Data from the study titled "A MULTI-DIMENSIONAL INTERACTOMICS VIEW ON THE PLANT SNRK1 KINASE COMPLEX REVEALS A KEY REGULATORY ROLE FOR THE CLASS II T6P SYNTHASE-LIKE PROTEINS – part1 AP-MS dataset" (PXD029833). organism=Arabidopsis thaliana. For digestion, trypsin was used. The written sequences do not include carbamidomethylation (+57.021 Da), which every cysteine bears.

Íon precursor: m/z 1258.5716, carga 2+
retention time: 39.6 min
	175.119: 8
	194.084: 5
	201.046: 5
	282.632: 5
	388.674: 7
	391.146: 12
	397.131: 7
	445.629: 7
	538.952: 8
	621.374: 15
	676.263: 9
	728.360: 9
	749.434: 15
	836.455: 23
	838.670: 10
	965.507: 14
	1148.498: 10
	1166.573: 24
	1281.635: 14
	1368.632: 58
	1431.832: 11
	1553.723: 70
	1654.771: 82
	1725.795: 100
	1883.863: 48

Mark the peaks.
| m/z | ion |
|---|---|
| 175.119 | y(1) +R |
| 621.374 | y(5) |
| 749.434 | y(7) +GA |
| 836.455 | y(8) +S |
| 965.507 | y(9) +E |
| 1166.573 | y(11) +SN |
| 1368.632 | y(13) +SD |
| 1553.723 | y(15) +NA |
| 1654.771 | y(16) +T |
| 1725.795 | y(17) +A |
| 1883.863 | y(19) +SA |
| 391.146 | b(4) |
| 1148.498 | b(12) |

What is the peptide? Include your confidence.
SSSEIESAATNASDSNESGASFLVR (0.99)

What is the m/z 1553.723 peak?
The peak at m/z 1553.723 is the ion y(15), which here means the last 15 residues (NASDSNESGASFLVR), charge 1+.